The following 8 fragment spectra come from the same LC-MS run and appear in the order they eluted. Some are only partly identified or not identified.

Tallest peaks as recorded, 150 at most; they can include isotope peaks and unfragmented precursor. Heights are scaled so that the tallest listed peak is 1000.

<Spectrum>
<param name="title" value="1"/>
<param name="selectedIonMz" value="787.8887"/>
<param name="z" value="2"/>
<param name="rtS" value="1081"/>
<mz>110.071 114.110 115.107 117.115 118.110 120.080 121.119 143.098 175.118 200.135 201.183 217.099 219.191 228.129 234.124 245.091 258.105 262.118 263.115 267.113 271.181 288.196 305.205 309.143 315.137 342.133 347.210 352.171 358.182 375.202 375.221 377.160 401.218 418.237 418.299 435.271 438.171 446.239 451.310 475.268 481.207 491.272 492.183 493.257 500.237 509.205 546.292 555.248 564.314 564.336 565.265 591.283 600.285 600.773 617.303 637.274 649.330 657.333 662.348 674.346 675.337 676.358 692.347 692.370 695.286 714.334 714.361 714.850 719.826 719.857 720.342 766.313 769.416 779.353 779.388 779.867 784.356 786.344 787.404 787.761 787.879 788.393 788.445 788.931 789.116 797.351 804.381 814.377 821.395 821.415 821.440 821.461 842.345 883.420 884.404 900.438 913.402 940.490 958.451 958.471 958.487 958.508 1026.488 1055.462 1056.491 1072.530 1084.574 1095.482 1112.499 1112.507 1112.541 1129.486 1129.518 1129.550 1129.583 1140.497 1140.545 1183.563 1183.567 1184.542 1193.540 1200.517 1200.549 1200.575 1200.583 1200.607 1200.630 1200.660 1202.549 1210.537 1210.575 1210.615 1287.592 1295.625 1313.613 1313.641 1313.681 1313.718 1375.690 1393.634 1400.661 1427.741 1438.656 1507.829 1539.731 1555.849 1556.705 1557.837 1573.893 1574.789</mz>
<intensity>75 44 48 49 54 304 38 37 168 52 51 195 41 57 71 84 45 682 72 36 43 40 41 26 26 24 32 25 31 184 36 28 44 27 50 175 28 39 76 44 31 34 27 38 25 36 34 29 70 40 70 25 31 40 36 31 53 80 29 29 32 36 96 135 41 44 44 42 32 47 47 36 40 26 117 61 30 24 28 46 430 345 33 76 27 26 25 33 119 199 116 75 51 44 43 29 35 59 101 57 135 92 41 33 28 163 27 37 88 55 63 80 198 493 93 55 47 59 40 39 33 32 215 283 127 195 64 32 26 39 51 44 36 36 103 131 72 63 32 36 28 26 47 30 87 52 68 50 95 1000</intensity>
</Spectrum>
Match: FNLAGNHEQEFLR
Confidence: 0.99
Bond coverage: 11 of 12; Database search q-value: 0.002; Order not shown by the fragments: F11-L12
Interpreted peaks:
mz,ion
262.12,b2
1129.55,y9
1200.58,y10
821.42,y6
375.20,b3
435.27,y3
175.12,y1
1072.53,y8
692.37,y5
1313.64,y11
245.09,b2-NH3
657.33,y11^2
110.07,immonium H
234.12,a2
564.31,y4
565.27,y9^2
1183.56,y10-NH3
958.47,y7
1140.50,b10
1112.51,y9-NH3
118.11,reporter ion
117.12,reporter ion
115.11,reporter ion
714.36,y12^2
114.11,reporter ion
271.18,y2-NH3
446.24,b4
121.12,reporter ion
617.30,b6
347.21,a3
675.34,y5-NH3
600.29,b6-NH3
438.17,int GNHE
1400.66,b12
804.38,y6-NH3

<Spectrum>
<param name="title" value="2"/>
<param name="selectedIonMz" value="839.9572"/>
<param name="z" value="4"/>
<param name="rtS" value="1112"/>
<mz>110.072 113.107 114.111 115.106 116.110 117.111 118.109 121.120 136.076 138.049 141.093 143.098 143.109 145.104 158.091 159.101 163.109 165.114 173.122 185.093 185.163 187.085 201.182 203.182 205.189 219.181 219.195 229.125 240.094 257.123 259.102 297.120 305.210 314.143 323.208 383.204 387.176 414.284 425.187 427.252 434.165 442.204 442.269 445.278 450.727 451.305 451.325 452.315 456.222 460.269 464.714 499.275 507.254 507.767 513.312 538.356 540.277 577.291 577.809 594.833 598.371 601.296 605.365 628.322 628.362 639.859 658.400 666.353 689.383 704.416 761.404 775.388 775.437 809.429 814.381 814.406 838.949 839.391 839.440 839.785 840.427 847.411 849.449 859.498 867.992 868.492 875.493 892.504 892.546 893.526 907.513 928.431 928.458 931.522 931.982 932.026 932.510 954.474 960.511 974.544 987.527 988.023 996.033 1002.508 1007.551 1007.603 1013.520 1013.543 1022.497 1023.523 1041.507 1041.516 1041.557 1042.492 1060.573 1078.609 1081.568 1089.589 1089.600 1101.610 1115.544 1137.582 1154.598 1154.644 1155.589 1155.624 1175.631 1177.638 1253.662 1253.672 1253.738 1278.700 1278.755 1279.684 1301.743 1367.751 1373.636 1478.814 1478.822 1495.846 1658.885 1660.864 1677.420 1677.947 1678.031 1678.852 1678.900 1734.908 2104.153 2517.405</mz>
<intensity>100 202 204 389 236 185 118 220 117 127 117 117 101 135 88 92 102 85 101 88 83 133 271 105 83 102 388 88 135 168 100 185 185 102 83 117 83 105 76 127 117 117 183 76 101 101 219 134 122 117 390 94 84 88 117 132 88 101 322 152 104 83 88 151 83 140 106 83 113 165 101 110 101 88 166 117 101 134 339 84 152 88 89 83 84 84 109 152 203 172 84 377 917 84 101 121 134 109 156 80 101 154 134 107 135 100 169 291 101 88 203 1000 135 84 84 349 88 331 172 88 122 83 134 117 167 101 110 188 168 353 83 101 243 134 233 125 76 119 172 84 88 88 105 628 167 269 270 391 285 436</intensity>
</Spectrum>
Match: (itraq8)-HADADNILVIQQGQATVTVAN(deam)GNNRK(itraq8)
Confidence: 0.95
Bond coverage: 19 of 25; Order not shown by the fragments: A4-D5, N21-R25
Interpreted peaks:
mz,ion
1041.52,b7
1677.95,y13
1734.91,y14
115.11,reporter ion
928.43,b6
1253.67,b9
1078.61,y7
577.81,b8^2
2104.15,y17
1678.90,prec^2
116.11,reporter ion
121.12,reporter ion
451.33,y1
114.11,reporter ion
113.11,reporter ion
1177.64,y8
117.11,reporter ion
305.21,whole tag
442.27,b1
1478.82,y11
257.12,int GQA
988.02,y16-NH3^2+i
628.32,b3
639.86,y9^2
1007.55,y6
996.03,y16^2
1154.60,b8
118.11,reporter ion
513.31,b2
814.41,b5
442.20,int QQGQ
689.38,y10^2
1175.63,b20^2
875.49,y5-NH3
414.28,a1
314.14,int QQG
775.44,y12^2
987.53,y16-NH3^2
1278.70,y9
110.07,immonium H
1081.57,b18-H2O^2
1660.86,y13-NH3
1023.52,b7-H2O
1137.58,b8-NH3

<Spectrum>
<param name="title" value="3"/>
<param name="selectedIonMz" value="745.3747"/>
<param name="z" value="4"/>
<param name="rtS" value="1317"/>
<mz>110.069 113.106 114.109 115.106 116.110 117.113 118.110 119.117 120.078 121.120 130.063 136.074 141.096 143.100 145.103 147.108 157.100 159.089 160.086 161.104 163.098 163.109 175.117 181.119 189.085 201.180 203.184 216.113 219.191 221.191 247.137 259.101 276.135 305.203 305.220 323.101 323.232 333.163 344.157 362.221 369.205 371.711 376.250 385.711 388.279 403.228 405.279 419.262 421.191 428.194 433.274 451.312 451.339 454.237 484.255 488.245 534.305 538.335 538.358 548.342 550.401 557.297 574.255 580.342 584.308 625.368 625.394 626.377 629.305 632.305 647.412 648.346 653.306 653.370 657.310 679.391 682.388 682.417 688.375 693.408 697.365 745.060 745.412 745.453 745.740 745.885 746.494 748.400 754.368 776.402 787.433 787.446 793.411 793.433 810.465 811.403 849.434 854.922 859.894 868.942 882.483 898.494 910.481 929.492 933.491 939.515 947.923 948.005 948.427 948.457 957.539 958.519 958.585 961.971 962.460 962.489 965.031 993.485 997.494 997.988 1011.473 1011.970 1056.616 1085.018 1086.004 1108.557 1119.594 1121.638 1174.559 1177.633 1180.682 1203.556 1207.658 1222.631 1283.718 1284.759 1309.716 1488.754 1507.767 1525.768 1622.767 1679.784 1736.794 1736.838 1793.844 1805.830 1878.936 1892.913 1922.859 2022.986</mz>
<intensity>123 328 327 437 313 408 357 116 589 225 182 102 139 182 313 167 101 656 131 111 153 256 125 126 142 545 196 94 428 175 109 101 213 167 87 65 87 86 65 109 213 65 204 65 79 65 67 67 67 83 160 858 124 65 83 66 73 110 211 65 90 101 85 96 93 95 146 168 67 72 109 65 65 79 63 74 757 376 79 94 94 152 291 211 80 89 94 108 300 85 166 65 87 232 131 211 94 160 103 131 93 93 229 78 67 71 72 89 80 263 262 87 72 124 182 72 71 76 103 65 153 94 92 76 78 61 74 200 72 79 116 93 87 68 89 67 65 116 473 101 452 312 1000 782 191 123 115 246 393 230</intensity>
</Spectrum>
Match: (itraq8)-GAQSRPEFGASDN(deam)GGWVFQGSSK(itraq8)
Confidence: 0.75
Next best: something unlisted (0.25)
Interpreted peaks:
mz,ion
1736.79,b15
451.31,y1
159.09,immonium W
1507.77,b12
1622.77,b13
115.11,reporter ion
117.11,reporter ion
1922.86,b16
682.42,y4
118.11,reporter ion
113.11,reporter ion
114.11,reporter ion
116.11,reporter ion
1679.78,b14
754.37,b12^2
957.54,y6
793.43,y5-NH3
121.12,reporter ion
276.14,int FGA
538.36,y2
787.43,b5-NH3
433.27,b2
1011.47,b17^2
625.39,y3
810.47,y5
119.12,reporter ion
859.89,b15-H2O^2
1011.97,b17^2+i
1056.62,y7
1177.63,b8
1085.02,b18^2
939.52,y6-H2O
405.28,a2

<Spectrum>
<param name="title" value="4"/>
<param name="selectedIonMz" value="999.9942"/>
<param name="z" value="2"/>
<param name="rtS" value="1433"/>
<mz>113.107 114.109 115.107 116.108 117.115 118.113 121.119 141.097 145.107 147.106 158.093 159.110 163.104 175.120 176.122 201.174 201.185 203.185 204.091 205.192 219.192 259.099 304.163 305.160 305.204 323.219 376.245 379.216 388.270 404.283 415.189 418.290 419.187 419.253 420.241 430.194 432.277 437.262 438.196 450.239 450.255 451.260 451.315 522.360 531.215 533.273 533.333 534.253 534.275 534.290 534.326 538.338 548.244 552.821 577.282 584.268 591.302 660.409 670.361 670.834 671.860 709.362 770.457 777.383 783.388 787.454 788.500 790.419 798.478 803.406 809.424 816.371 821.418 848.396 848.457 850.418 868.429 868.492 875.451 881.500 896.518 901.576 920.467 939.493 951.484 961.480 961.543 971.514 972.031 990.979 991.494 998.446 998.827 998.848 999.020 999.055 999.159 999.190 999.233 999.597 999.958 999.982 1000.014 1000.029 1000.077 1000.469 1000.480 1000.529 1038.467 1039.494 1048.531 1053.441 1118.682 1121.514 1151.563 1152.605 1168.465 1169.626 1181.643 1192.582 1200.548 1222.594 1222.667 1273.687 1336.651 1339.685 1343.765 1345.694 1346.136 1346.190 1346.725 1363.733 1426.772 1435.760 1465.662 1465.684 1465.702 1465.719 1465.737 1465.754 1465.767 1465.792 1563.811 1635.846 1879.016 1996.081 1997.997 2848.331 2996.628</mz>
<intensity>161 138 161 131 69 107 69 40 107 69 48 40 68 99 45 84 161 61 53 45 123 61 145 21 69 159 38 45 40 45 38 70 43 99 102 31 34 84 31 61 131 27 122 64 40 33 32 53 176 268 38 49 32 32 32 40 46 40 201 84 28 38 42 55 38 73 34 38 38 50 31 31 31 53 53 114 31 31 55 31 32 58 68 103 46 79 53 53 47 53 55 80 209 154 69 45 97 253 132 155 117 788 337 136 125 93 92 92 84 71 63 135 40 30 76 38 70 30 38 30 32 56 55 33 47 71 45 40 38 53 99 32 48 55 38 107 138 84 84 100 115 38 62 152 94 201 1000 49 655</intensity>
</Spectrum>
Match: (itraq8)-NN(deam)GWAISTPTSDQFR
Confidence: 0.85
Next best: something unlisted (0.15)
Bond coverage: 10 of 14; Order not shown by the fragments: P9-D12, Q13-F14
Interpreted peaks:
mz,ion
534.29,b2
113.11,reporter ion
115.11,reporter ion
114.11,reporter ion
1465.70,y13
116.11,reporter ion
850.42,y7
118.11,reporter ion
419.25,b1
175.12,y1
1038.47,y9
1151.56,y10
121.12,reporter ion
117.12,reporter ion
1048.53,b7
450.24,y3
1222.59,y11
991.49,prec-NH3^2
777.38,b4
990.98,prec-H2O^2
158.09,y1-NH3
591.30,b3
548.24,y4-NH3
305.16,y2-NH3

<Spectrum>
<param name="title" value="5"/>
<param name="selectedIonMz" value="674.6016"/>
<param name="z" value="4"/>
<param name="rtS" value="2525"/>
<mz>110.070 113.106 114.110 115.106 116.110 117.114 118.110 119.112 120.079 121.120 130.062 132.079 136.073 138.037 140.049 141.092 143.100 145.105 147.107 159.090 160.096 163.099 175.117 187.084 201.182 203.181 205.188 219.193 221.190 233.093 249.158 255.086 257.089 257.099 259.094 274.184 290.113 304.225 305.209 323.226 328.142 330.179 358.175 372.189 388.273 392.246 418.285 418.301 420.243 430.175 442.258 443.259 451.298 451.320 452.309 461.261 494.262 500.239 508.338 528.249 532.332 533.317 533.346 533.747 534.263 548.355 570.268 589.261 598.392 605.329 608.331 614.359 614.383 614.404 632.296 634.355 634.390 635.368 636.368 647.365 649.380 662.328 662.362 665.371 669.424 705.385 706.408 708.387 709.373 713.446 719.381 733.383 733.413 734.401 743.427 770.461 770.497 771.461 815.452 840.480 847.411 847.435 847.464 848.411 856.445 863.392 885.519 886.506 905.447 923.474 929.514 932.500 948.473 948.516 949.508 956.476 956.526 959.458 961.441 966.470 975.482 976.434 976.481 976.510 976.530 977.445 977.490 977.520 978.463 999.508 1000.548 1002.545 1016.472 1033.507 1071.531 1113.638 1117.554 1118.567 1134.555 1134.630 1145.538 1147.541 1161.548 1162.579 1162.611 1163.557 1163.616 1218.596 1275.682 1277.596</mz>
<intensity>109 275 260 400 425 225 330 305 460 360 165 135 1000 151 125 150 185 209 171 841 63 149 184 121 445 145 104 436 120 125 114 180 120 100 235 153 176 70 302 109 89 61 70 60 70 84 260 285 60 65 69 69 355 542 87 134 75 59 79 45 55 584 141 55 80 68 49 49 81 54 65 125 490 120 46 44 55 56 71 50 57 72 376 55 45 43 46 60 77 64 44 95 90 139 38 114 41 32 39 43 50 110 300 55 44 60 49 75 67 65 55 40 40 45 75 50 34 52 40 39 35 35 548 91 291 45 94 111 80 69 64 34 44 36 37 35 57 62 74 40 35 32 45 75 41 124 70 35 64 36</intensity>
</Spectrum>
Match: (itraq8)-IDEANEWIYSGINN(deam)GVYK(itraq8) at M+1
Confidence: 0.70
Next best: (itraq8)-IDEANEWIYSGIN(deam)NGVYK(itraq8) at M+1 (0.10); (itraq8)-IDEANEWIYSGINNGVYK(itraq8) at M+2 (0.05)
Protein match: GST C-terminal domain-containing protein (Ahy_B04g070758, A0A444ZJ26); Position in protein: 176-193
Interpreted peaks for the first candidate:
mz,ion
136.07,immonium Y
159.09,immonium W
533.32,b2
976.48,b6
451.32,y1
614.38,y2
116.11,reporter ion
115.11,reporter ion
662.36,b3
121.12,reporter ion
118.11,reporter ion
119.11,reporter ion
305.21,whole tag
418.30,b1
113.11,reporter ion
114.11,reporter ion
117.11,reporter ion
770.46,y4
847.44,b5
733.41,b4
1162.58,b7
443.26,y5^2
430.18,int NEW
713.45,y3
372.19,int SGIN
959.46,b6-NH3
1145.54,b7-NH3
771.46,y4+i

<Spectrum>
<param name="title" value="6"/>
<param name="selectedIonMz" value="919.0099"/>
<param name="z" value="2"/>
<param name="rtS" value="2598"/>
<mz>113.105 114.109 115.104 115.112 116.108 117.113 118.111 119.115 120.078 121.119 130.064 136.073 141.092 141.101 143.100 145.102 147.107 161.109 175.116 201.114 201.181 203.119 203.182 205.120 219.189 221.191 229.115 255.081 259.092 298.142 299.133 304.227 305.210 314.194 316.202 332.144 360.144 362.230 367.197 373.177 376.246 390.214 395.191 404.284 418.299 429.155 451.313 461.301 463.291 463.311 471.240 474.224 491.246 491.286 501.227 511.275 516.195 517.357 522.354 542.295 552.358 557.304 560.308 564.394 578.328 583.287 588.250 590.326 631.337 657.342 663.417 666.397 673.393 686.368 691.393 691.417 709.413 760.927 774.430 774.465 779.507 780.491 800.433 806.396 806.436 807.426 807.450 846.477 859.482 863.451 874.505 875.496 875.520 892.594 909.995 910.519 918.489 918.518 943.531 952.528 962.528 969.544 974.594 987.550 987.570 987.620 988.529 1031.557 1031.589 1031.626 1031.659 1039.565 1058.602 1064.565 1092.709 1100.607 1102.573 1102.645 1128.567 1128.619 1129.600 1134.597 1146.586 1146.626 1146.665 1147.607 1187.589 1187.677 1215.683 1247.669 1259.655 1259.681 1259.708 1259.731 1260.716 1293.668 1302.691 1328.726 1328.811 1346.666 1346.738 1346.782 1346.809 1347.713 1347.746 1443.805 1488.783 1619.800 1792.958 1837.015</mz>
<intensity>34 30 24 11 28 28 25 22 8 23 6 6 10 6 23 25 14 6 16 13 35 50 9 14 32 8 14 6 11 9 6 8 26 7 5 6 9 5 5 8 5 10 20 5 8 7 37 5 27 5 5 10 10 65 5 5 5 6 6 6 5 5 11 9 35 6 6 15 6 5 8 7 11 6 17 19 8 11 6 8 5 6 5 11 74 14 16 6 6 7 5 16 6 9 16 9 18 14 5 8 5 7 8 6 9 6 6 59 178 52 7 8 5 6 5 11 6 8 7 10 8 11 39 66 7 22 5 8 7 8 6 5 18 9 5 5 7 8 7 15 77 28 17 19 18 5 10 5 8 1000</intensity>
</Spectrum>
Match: (itraq8)-WSLN(deam)GVTALVTGGTR
Confidence: 0.99
Bond coverage: 12 of 14; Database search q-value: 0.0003; Order not shown by the fragments: G12-T14
Interpreted peaks:
mz,ion
1837.02,prec
1031.59,y11
1346.74,y14
806.44,b4
1146.63,y12
491.29,b1
578.33,b2
113.11,reporter ion
114.11,reporter ion
1346.78,b10
116.11,reporter ion
117.11,reporter ion
463.29,a1
118.11,reporter ion
115.10,reporter ion
121.12,reporter ion
119.12,reporter ion
691.42,b3
1259.71,y13
175.12,y1
910.00,prec-H2O^2
875.50,y9
590.33,y6
115.11,reporter ion
1134.60,b8
673.39,b3-H2O
560.31,b2-H2O
390.21,y4
1128.62,y12-H2O
474.22,y5-NH3
910.52,prec-NH3^2
1129.60,y12-NH3
774.47,y8
373.18,int SLN(deam)G
663.42,a3
1328.73,y14-H2O
863.45,b5
1260.72,y13+i
962.53,b6

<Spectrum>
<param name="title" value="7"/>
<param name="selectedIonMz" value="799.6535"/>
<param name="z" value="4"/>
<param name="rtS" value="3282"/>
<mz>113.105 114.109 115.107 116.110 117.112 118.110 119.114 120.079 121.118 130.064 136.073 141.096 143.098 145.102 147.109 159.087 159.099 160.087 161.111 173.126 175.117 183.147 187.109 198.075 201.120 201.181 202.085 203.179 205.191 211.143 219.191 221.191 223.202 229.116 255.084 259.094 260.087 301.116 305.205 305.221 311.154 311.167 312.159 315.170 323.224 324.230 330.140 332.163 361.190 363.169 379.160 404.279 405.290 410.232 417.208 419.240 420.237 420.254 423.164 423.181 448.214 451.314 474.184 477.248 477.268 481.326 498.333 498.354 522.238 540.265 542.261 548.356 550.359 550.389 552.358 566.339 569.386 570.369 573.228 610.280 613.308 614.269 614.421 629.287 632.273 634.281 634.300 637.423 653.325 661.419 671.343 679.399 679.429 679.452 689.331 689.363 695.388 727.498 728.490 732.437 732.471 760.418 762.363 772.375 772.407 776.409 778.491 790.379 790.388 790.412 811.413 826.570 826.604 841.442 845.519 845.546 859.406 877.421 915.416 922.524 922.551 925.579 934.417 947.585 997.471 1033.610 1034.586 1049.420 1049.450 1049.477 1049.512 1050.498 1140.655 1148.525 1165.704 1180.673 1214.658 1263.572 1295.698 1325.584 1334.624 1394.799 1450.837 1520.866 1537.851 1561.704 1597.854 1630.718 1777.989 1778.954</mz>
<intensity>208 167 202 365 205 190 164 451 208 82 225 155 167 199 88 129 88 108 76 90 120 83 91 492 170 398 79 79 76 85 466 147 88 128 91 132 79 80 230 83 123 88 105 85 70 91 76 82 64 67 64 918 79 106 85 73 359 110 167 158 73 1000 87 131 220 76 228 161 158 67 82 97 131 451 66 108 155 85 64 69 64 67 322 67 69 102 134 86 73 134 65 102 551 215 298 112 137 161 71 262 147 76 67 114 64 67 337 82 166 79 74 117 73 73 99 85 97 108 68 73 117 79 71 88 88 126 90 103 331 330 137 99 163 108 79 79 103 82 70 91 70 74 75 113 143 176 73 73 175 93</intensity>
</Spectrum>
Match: (itraq8)-N(deam)GPDTSGDVDANLSLMYTNFVEVK(itraq8)
Confidence: 0.99
Bond coverage: 16 of 23; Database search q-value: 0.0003; Order not shown by the fragments: P3-D4, G7-D8, N12-L13, S14-Y17, T18-N19
Interpreted peaks:
mz,ion
451.31,y1
679.43,y3
550.39,y2
116.11,reporter ion
420.24,b1
778.49,y4
1049.48,b8
689.33,b4
136.07,immonium Y
477.27,b2
121.12,reporter ion
113.11,reporter ion
117.11,reporter ion
115.11,reporter ion
118.11,reporter ion
1561.70,b13
114.11,reporter ion
790.39,b5
119.11,reporter ion
1140.66,y7
661.42,y3-H2O
772.38,b5-H2O
1148.53,b9
877.42,b6
859.41,b6-H2O
1263.57,b10
332.16,int SLM
301.12,int DAN
260.09,int SGD
925.58,y5
1630.72,b14-H2O
1334.62,b11
363.17,int TNF
379.16,int YTN

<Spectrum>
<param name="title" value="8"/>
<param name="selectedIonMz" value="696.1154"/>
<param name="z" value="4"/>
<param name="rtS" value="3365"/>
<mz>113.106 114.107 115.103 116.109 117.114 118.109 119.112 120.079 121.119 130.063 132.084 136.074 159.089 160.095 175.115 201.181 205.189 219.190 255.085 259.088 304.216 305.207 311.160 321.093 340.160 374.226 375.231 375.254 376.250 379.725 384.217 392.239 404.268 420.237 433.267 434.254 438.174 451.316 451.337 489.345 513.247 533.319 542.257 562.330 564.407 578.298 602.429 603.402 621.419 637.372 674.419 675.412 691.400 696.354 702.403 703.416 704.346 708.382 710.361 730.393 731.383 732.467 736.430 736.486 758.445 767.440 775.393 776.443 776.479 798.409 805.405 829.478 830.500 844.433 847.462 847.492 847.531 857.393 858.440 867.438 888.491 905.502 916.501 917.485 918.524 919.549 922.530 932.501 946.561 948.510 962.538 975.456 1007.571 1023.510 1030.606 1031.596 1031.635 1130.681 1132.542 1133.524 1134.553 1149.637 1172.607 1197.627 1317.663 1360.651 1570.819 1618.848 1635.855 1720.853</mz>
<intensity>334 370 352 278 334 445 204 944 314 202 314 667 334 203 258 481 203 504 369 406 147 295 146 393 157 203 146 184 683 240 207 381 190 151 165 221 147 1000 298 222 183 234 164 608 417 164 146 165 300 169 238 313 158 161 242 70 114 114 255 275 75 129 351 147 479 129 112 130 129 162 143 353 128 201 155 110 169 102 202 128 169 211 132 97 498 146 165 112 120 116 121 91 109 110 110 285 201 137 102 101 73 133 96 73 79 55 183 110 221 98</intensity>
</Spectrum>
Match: (itraq8)-AWLTAALVYQYDC(cam)WN(deam)GLK(itraq8)
Confidence: 0.90
Bond coverage: 12 of 17; Order not shown by the fragments: T4-A5, Y9-Q10, Y11-C13, W14-N15
Interpreted peaks:
mz,ion
451.32,y1
376.25,b1
136.07,immonium Y
562.33,b2
918.52,b6
758.45,b4-H2O
118.11,reporter ion
564.41,y2
114.11,reporter ion
829.48,b5-H2O
115.10,reporter ion
113.11,reporter ion
117.11,reporter ion
159.09,immonium W
121.12,reporter ion
675.41,b3
621.42,y3
116.11,reporter ion
905.50,y5-NH3
119.11,reporter ion
1031.64,b7
922.53,y5
1130.68,b8
847.49,b5
1360.65,y8

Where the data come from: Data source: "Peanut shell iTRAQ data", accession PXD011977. The material is from Arachis hypogaea. Sample details: run type: fraction series; material: shell; extract: high-pH reversed-phase peptide fraction; itraq channels: mixed treatment conditions. Digestion: trypsin. Spectrometer: TripleTOF 5600.